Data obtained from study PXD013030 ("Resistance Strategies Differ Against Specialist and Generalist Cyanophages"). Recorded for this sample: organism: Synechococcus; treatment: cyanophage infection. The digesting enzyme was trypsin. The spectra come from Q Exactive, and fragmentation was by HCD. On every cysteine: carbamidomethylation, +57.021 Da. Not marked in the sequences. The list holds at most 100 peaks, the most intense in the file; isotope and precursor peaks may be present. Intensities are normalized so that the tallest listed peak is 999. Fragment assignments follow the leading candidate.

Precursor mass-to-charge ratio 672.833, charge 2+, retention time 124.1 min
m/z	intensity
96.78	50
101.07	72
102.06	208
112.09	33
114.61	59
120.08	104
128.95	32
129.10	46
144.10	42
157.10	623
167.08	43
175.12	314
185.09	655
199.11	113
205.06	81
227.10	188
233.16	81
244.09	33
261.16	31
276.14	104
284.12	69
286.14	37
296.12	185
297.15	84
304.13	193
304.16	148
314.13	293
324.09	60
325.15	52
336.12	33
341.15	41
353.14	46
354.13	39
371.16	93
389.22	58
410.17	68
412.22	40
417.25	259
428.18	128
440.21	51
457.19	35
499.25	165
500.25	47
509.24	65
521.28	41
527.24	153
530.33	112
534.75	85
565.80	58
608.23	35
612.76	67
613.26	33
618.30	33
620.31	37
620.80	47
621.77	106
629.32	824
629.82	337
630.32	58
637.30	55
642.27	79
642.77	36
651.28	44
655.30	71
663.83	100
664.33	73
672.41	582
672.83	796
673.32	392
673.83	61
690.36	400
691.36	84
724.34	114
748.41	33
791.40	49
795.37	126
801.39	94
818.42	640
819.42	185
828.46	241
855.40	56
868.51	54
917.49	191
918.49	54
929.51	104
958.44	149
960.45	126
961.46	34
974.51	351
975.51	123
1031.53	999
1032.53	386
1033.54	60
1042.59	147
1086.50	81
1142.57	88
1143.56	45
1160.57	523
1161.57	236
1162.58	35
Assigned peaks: y1 +R (175.12), y2 +E (304.16), y3 +L (417.25), y4 +I (530.33), y5 +C (690.36), y6 +Q (818.42), y7 +V (917.49), y8 +G (974.51), y9 +G (1031.53), y10 +E (1160.57), y11²⁺ +P (629.32), b2 +SP (185.09), b3 +E (314.13), b4 +G (371.16), b5 +G (428.18), b6 +V (527.24), b7 +Q (655.30), y6-NH3 (801.39), y10-H2O (1142.57), y11-H2O²⁺ (620.31), y11-NH3²⁺ (620.80), b2-H2O (167.08), b3-H2O (296.12), b4-H2O (353.14), b5-H2O (410.17), b6-H2O (509.24), a2 (157.10), a3 (286.14), a6 (499.25), precursor-H2O²⁺ (663.83), precursor²⁺ (672.83), int(PE-CO) (199.11), int(PE) (227.10), int(EGG) (244.09), int(PEG) (284.12), int(PEGG) (341.15), int(PEGGV) (440.21), imm Q (101.07), imm E (102.06), imm R-NH3 (112.09), a6 iso1 (500.25), y11²⁺ iso1 (629.82), y11²⁺ iso2 (630.32), precursor-H2O²⁺ iso1 (664.33), y5 iso1 (691.36), y6 iso1 (819.42), y7 iso1 (918.49), y8 iso1 (975.51), y9 iso1 (1032.53), y9 iso2 (1033.54), y10 iso1 (1161.57), y10 iso2 (1162.58)
Match: SPEGGVQCILER - near certain, 99%
Modified residues: only the fixed ones | Calculated mass: 1343.6503 Da | Matched intensity: 72% | Backbone bonds with an ion: 11 of 11 | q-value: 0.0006 | Order not shown by the fragments: none